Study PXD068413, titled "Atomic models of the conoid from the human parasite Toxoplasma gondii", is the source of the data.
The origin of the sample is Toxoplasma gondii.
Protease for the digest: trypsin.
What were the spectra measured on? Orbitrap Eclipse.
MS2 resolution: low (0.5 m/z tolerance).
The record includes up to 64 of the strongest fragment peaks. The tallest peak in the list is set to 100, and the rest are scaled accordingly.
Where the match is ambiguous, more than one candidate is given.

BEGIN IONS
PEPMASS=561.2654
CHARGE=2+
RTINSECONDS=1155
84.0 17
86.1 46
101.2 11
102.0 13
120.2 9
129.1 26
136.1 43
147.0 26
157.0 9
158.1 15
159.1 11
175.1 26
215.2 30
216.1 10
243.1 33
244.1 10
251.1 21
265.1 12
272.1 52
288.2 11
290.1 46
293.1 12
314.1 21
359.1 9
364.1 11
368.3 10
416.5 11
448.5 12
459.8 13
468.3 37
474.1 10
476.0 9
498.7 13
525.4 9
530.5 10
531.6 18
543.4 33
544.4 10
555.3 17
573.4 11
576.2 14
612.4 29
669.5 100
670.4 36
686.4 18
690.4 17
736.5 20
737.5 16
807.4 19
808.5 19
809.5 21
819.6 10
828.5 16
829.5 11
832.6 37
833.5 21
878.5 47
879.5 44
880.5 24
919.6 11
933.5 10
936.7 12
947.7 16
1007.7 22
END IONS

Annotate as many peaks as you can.
* 136.1 = Imm-Y
* 147.0 = a2
* 157.0 = b2-H2O or y1-H2O
* 158.1 = y1-NH3 or b2-NH3
* 175.1 = b2 or y1
* 272.1 = y2
* 290.1 = b3
* 468.3 = y4
* 555.3 = y5
* 612.4 = y6
* 669.5 = y7
* 670.4 = y7 iso1
* 832.6 = y8
* 833.5 = y8 iso1
* 947.7 = y9 or b10

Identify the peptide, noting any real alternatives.
SSDYGGSPVPR
Probability: 99%
Also possible: none in contention

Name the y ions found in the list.
y2, y4, y5, y6, y7 and y8.

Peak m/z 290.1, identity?
What appears at m/z 290.1 is b3, namely the first 3 residues (SSD), charge 1+.

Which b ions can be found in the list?
b3.

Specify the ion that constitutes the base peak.
m/z 669.5 represents y7, namely the last 7 residues (GGSPVPR), charge 1+.